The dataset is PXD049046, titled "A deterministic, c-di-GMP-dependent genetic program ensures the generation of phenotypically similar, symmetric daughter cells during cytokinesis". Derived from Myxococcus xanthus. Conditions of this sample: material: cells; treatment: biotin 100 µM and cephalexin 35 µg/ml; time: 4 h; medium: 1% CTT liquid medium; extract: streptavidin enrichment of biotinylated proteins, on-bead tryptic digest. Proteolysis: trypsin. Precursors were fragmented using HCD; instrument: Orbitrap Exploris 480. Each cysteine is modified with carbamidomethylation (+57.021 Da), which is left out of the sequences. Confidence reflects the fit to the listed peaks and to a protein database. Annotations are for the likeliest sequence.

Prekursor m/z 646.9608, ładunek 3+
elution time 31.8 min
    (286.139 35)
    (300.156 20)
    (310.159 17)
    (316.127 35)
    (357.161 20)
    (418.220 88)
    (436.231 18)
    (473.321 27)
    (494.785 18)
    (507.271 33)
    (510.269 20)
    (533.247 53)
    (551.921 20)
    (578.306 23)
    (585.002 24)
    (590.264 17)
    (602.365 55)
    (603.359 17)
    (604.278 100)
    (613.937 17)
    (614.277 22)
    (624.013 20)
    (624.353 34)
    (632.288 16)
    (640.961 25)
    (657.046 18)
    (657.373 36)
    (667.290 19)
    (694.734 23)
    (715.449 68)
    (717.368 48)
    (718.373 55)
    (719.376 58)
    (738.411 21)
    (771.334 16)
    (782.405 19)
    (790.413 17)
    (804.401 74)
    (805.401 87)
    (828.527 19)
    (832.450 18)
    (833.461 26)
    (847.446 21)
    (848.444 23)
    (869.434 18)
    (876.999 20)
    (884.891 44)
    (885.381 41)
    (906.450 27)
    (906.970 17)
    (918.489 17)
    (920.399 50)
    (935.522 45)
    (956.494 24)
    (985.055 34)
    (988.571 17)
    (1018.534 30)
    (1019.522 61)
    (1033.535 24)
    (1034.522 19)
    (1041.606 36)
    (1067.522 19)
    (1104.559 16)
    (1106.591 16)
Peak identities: b3 at 286.139, y4-H2O at 418.220, y4 at 436.231, y5 at 507.271, y16+++ at 551.921, y6 at 578.306, y17+++ at 590.264, y18+++ at 613.937, y18+++ iso1 at 614.277, prec-H2O+++ at 640.961, y8 at 782.405, y9 at 869.434, y17++ at 884.891, y18++ at 920.399
Possible identities:
  VADLNAFAETSGFAAGFGR + a calcium ion in place of two protons (+37.947 Da) (site open), probability 40%